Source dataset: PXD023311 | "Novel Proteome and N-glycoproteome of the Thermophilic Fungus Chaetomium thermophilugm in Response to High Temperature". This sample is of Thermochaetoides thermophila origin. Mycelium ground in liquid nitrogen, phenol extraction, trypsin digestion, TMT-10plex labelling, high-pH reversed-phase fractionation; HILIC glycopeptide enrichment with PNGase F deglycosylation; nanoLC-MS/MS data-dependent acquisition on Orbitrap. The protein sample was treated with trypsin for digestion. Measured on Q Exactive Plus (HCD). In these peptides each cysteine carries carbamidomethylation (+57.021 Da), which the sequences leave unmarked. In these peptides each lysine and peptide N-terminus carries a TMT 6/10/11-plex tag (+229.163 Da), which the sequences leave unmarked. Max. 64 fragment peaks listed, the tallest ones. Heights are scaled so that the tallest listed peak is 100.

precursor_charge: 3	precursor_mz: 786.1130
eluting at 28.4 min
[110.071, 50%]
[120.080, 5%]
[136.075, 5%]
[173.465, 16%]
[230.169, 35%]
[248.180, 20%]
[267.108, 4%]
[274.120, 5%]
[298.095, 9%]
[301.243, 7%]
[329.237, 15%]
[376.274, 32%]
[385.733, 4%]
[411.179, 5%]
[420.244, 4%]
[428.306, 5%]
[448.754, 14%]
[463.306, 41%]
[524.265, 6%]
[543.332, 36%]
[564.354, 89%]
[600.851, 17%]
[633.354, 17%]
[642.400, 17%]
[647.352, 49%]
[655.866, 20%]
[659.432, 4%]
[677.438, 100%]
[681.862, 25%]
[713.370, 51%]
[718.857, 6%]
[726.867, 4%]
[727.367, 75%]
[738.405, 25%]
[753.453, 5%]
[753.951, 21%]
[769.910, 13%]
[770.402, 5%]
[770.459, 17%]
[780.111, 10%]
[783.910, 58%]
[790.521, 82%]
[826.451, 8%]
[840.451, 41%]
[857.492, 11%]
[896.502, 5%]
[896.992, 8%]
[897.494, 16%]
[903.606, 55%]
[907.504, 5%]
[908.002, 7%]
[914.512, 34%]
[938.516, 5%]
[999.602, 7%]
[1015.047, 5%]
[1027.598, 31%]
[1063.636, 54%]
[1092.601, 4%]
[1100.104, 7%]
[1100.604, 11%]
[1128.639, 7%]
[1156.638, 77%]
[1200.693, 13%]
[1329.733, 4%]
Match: VVDVQSGLEHCLLLTSK [secure]
Modifications: only the fixed ones; Molecular formula: C98[13C]8H180N24[15N]2O31S; Calculated mass: 2355.3238 Da; Mass error: -2.8 ppm; Share of listed intensity explained: 80%; Cleavages seen: 16 of 16; Source protein: Mitochondrial protein (CTHT_0016250, G0S276); Protein positions: 263-279; Organism: Chaetomium thermophilum; Measured neutral mass: 2355.317 Da; Residues the ladder does not order: none
Labelled peaks: 376.27: y1 +K, 463.31: y2 +S, 564.35: y3 +T, 677.44: y4 +L, 790.52: y5 +L, 903.61: y6 +L, 1063.64: y7 +C, 1200.69: y8 +H, 600.85: y8^2+, 1329.73: y9 +E, 907.50: y14^2+, 329.24: b1 +V, 428.31: b2 +V, 543.33: b3 +D, 642.40: b4 +V, 770.46: b5 +Q, 857.49: b6 +S, 914.51: b7 +G, 1027.60: b8 +L, 1156.64: b9 +E, 647.35: b10^2+ +H, 727.37: b11^2+ +C, 783.91: b12^2+ +L, 840.45: b13^2+ +L, 896.99: b14^2+ +L, 659.43: y4-H2O, 896.50: b7-H2O, 897.49: b7-NH3, 718.86: b11-NH3^2+, 938.52: b15-H2O^2+, 301.24: a1, 999.60: a8, 1128.64: a9, 780.11: parent-H2O^3+, 267.11: internal EH, 274.12: internal CL, 298.10: internal HC, 411.18: internal HCL, 524.27: internal HCLL, 110.07: immonium H, 230.17: intact tag, 908.00: y14^2+ 13C